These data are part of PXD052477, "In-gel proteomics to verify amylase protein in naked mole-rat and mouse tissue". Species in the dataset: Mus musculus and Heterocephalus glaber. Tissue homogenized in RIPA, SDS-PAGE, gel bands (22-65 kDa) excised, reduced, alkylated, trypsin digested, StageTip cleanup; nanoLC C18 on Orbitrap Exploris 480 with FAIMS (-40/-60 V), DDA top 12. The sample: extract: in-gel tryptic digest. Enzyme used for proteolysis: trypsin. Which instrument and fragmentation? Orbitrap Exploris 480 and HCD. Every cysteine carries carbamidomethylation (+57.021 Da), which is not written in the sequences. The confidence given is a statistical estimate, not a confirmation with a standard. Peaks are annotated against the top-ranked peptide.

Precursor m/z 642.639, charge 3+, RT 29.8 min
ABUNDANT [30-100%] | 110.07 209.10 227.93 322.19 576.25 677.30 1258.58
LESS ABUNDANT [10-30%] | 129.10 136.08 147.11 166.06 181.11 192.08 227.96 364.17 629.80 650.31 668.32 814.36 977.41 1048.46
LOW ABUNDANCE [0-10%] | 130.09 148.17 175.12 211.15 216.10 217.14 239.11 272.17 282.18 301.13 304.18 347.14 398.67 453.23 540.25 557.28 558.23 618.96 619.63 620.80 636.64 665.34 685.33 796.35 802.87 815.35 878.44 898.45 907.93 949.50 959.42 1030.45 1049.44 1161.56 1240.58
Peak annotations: 147.11 is y1; 364.17 is y3; 576.25 is y5; 677.30 is y6; 814.36 is y7; 977.41 is y8; 1048.46 is y9; 1258.58 is y11; 629.80 is y11++; 802.87 is y14++; 618.96 is y16+++; 209.10 is b2; 322.19 is b3; 453.23 is b4; 668.32 is b6; 949.50 is b9; 129.10 is y1-H2O; 130.09 is y1-NH3; 347.14 is y3-NH3; 558.23 is y5-H2O; 796.35 is y7-H2O; 398.67 is y7-H2O++; 959.42 is y8-H2O; 1030.45 is y9-H2O; 1240.58 is y11-H2O; 620.80 is y11-H2O++; 304.18 is b3-H2O; 650.31 is b6-H2O; 181.11 is a2; 636.64 is precursor-H2O+++; 216.10 is internal SQ; 239.11 is internal HT; 282.18 is internal PLA; 301.13 is internal YH; 110.07 is imm H; 136.08 is imm Y
Candidate sequences:
- AHLMSQPLAYHTPDCGK (99%)
PTMs: only the fixed ones
Monoisotopic mass: 1924.8924 Da
Share of listed intensity explained: 77%
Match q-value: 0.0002
Source protein: Betaine--homocysteine S-methyltransferase 1 (BHMT, A0A0N8EUD2)
Residues: 350-366
Neutral mass: 1924.895 Da
Order taken from the database: S5-Q6, P7-L8, P13-D14, C15-G16